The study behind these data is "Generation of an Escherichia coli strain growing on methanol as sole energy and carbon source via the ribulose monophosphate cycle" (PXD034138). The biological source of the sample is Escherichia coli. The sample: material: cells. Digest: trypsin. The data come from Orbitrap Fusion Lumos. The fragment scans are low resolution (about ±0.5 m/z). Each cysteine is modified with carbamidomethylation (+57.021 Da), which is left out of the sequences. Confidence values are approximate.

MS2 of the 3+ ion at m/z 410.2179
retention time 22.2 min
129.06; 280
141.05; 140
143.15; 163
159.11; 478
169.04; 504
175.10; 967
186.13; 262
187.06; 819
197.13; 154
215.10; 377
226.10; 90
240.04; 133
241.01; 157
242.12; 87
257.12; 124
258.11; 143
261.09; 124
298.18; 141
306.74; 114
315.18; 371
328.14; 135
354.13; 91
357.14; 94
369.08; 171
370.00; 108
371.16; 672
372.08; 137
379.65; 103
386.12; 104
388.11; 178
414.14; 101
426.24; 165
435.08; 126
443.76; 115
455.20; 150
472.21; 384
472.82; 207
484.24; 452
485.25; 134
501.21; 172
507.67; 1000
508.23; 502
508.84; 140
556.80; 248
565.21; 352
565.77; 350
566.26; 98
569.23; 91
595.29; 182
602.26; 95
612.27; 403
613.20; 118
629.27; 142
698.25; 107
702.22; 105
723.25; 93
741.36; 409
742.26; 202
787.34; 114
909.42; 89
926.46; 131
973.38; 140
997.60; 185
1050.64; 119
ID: VDAGQEQLGRR, 99%
PTMs: none
Calculated mass: 1227.6320 Da
Precursor error: -0.1 ppm
Explained intensity: 36%
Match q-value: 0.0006
Protein match: Beta-lactamase (blaTEM-1, Q4AE67)
Location: 82-92
Organism: Escherichia coli
Measured neutral mass: 1227.632 Da
Interpreted peaks: 175.10 is y(1)+; 388.11 is y(3)+; 501.21 is y(4)+; 629.27 is y(5)+; 315.18 is y(5)++; 379.65 is y(6)++; 443.76 is y(7)++; 472.21 is y(8)++; 507.67 is y(9)++; 565.21 is y(10)++; 215.10 is b(2)+; 197.13 is b(2)-H2O+; 187.06 is a(2)+; 258.11 is a(3)+